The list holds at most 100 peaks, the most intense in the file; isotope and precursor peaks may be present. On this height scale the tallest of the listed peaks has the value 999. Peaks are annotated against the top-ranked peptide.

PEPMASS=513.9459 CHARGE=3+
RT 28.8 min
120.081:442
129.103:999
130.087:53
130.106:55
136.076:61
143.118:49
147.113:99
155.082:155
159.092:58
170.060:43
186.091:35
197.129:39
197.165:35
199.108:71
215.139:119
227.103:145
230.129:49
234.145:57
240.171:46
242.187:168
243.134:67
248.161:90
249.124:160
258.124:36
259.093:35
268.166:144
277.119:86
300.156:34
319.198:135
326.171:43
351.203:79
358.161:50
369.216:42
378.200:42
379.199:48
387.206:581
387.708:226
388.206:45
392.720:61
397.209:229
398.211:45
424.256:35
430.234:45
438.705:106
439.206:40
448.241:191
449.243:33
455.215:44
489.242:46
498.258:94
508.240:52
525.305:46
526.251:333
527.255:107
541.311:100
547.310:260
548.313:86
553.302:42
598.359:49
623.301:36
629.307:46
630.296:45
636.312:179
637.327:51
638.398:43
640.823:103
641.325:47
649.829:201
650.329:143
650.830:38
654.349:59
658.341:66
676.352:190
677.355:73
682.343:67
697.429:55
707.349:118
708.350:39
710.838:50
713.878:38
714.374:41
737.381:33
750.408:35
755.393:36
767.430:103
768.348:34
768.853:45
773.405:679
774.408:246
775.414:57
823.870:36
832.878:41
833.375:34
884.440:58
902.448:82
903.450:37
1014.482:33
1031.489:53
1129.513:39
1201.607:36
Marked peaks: 147.113 y1; 248.161 y2; 319.198 y3; 448.241 y4; 547.310 y5; 676.352 y6; 773.405 y7; 387.206 y7 2+; 902.448 y8; 1031.489 y9; 1201.607 y11; 649.829 y12 2+; 713.878 y13 2+; 242.187 b2; 767.430 b7; 129.103 y1-H2O; 130.087 y1-NH3; 430.234 y4-H2O; 658.341 y6-H2O; 755.393 y7-H2O; 378.200 y7-H2O 2+; 884.440 y8-H2O; 640.823 y12-H2O 2+; 750.408 b7-NH3; 268.166 internal PGL; 300.156 internal GLE; 326.171 internal PEV; 358.161 internal EVE; 397.209 internal PGLE; 455.215 internal Q[Deamidated]PEV; 526.251 internal PGLEQ[Deamidated]; 623.301 internal PGLEQ[Deamidated]P; 130.106 y1-H2O 13C; 387.708 y7 2+ 13C; 388.206 y7 2+ 13C2; 398.211 internal PGLE 13C; 449.243 y4 13C; 527.255 internal PGLEQ[Deamidated] 13C; 548.313 y5 13C; 641.325 y12-H2O 2+ 13C; 650.329 y12 2+ 13C; 650.830 y12 2+ 13C2; 677.355 y6 13C; 714.374 y13 2+ 13C; 774.408 y7 13C; 775.414 y7 13C2; 903.450 y8 13C
Call: LKPGLEQ[Deamidated]PEVEATK
P(correct): 99%
Also possible: none found
Calculated mass: 1538.8192 Da
Precursor mass error: -2.2 ppm
Protein match: Mevalonate kinase (MVK, Q03426)
Residues: 344-357

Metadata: Biological source: Homo sapiens. Dissociation method: HCD.